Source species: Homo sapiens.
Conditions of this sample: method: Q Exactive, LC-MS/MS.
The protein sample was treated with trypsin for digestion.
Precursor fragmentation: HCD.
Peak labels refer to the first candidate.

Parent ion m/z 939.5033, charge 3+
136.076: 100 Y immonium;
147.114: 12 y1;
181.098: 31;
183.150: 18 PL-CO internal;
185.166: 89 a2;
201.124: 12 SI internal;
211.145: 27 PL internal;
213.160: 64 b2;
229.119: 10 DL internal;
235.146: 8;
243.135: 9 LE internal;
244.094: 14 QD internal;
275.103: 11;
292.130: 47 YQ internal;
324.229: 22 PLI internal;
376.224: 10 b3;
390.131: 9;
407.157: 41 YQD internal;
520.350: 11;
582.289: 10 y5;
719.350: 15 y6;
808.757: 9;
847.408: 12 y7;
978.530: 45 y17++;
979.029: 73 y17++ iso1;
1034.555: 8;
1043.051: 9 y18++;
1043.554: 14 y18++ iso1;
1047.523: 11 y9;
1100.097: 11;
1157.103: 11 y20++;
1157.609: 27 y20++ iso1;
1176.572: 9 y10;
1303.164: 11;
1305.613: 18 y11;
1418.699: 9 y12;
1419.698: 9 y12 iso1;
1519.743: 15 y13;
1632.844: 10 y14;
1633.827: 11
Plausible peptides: {"IVYQDLEPLILTIEESIQHNSSFK": "confident"}
Molecular formula: C128H202N30O41
Calculated monoisotopic mass: 2815.4644 Da
Mass error: +8.4 ppm
Share of listed intensity explained: 86%
Protein match: Aldehyde oxidase (AOX1, Q06278)
Residues: 695-718
Species: Homo sapiens
Precursor neutral mass: 2815.488 Da